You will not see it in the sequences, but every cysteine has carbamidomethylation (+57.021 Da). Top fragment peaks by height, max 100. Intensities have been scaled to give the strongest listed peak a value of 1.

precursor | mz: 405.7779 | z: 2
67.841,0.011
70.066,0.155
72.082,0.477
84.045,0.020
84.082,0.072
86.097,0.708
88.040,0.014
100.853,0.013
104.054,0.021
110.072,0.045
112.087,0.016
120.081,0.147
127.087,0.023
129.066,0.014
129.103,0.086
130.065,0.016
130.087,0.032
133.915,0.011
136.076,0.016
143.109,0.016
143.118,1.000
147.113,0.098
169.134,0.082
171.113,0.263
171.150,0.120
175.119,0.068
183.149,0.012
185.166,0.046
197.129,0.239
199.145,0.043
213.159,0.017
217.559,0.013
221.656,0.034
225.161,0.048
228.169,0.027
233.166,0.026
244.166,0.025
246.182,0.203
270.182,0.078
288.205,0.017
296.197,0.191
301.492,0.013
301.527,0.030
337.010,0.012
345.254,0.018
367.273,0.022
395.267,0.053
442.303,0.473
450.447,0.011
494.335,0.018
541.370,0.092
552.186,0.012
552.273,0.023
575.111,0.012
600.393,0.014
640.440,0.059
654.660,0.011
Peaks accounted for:
| m/z | ion |
|---|---|
| 147.113 | y1 |
| 246.182 | y2 |
| 345.254 | y3 |
| 442.303 | y4 |
| 221.656 | y4 2+ |
| 541.370 | y5 |
| 640.440 | y6 |
| 171.113 | b2 |
| 270.182 | b3 |
| 129.103 | y1-H2O |
| 130.087 | y1-NH3 |
| 228.169 | y2-H2O |
| 143.118 | a2 |
| 169.134 | int(VP-CO) |
| 171.150 | int(VV-CO) |
| 185.166 | int(LV-CO) |
| 197.129 | int(VP) |
| 199.145 | int(VV) |
| 213.159 | int(LV) |
| 296.197 | int(VVP) |
| 395.267 | int(VVPV) |
| 70.066 | immonium P |
| 72.082 | immonium V |
| 84.082 | immonium K-NH3 |
| 86.097 | immonium L/I |
Likeliest peptide: GLVVPVVK [99%]
Molecular formula: C39H71N9O9
Precursor mass error: +4.6 ppm
Backbone bonds with an ion: 6 of 7
Protein match: Dihydrolipoamide acetyltransferase component of pyruvate dehydrogenase complex (OGH68_18890, A0ABY6I8J4)
Protein's organism: Streptomyces peucetius
Residues whose order the peaks leave open: G1-L2

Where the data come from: Sample origin: Streptomyces peucetius subsp. caesius. Peptides were generated by digestion with trypsin. Instrument: Q Exactive HF; fragmentation: HCD.